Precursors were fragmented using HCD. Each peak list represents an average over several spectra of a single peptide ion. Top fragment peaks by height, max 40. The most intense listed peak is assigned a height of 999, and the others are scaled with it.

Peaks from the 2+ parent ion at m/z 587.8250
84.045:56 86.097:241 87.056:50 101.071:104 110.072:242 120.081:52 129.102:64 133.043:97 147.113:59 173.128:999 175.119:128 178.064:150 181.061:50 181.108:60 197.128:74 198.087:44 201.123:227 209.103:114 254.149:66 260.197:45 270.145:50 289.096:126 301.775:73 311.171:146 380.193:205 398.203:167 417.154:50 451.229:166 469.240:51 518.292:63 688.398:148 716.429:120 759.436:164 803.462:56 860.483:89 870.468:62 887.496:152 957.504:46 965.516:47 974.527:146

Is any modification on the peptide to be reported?
No reportable modification.

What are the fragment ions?
147.113 = y1 +K, 260.197 = y2 +L, 716.429 = y8, 803.462 = y9 +S, 860.483 = y10 +G, 974.527 = y11 +N, 201.123 = b2 +TV, 129.102 = y1-H2O, 957.504 = y11-NH3, 173.128 = a2, 86.097 = L/I immonium, 87.056 = N immonium

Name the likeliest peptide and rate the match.
* TVNGSGGGATLLK [very strong]

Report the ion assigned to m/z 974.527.
Identity of m/z 974.527: y11 - the last 11 residues (NGSGGGATLLK), charge 1+.

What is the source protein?
tRNA-dihydrouridine(16) synthase (dusC, P33371), residues 102 to 114.